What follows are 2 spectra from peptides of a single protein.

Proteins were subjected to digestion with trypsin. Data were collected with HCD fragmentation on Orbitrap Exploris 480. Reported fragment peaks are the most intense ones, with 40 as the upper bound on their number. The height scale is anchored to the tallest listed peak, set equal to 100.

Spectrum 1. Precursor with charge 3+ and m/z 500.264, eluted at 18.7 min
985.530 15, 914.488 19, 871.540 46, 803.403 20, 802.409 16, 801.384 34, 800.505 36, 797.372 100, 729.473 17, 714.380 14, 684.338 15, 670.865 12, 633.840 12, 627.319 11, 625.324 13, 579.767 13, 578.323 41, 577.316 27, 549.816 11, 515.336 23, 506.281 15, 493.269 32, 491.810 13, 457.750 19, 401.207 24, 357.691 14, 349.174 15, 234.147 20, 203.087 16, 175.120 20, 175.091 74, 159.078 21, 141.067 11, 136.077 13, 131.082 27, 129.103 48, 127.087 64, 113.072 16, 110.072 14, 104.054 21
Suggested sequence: GTGQGLAISHAVMTR
Certainty: highly likely
Lower-ranked matches: none close
Explained peaks:
- 104.054: imm(M)
- 110.072: imm(H)
- 131.082: a2
- 141.067: b2-H2O
- 159.078: b2
- 175.120: y1
- 349.174: y6-NH3(2+)
- 357.691: y6(2+)
- 401.207: y7(2+)
- 457.750: y8(2+)
- 493.269: y9(2+)
- 506.281: y4
- 549.816: y10(2+)
- 577.316: y5
- 578.323: y11(2+)
- 633.840: y12-NH3(2+)
- 670.865: y13(2+)
- 714.380: y6
- 914.488: y8
- 985.530: y9

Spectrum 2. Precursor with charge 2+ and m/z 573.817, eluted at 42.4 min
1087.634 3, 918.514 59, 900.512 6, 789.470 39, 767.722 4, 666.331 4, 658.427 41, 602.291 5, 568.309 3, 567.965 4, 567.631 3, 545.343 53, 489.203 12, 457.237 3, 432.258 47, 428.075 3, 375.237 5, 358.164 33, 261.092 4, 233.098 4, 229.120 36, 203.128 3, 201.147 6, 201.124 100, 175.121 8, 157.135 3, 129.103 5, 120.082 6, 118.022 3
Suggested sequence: DIEMLLGSIR
Certainty: almost certain
Lower-ranked matches: none close
Explained peaks:
- 175.121: y1
- 201.124: a2
- 229.120: b2
- 233.098: int. EM-CO
- 261.092: int. EM
- 358.164: b3
- 375.237: y3
- 432.258: y4
- 489.203: b4
- 545.343: y5
- 602.291: b5
- 658.427: y6
- 789.470: y7
- 900.512: y8-H2O
- 918.514: y8

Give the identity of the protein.
histidine kinase (C3Y92_18385, A0A4P6HQF5, Solidesulfovibrio carbinolicus).

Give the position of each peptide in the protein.
DIEMLLGSIR (7-16), GTGQGLAISHAVMTR (362-376).

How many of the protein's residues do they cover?
The coverage comes to 25 of 409 residues, or 6%.